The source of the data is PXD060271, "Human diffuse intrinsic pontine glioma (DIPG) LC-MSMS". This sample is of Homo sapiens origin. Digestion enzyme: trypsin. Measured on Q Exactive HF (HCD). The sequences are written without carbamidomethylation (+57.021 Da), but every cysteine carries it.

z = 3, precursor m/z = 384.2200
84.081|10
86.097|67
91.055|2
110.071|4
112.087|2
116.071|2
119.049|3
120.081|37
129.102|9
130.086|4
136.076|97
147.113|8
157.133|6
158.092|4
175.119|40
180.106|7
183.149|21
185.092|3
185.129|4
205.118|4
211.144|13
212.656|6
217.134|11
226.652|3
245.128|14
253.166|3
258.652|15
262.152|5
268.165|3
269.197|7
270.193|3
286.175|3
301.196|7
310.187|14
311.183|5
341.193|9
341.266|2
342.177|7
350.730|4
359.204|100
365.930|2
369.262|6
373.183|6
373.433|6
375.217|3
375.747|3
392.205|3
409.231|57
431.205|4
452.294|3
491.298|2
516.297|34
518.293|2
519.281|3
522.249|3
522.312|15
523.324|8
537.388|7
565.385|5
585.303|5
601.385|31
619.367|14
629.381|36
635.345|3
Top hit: IRVM(ox)LYPSR
Certainty: confident
Elemental formula: C51H87N15O13S
Theoretical neutral mass: 1149.6328 Da
Mass error: +4.6 ppm
Matched intensity: 60%
Backbone bonds with an ion: 8 of 8
Protein's organism: Homo sapiens
Observed mass: 1149.638 Da
What each peak is: {"86.10": "imm. L/I", "112.09": "imm. R-NH3", "136.08": "imm. Y", "158.09": "y1-NH3", "175.12": "y1", "180.11": "y3++", "185.09": "internal PS", "245.13": "y2-NH3", "253.17": "b2-NH3", "258.65": "b4++", "262.15": "y2", "270.19": "b2", "341.19": "y3-H2O", "341.27": "a3", "342.18": "y3-NH3", "359.20": "y3", "369.26": "b3", "516.30": "b4", "519.28": "y8++", "565.39": "b5-CH4SO", "601.39": "a5", "629.38": "b5", "635.35": "y5"}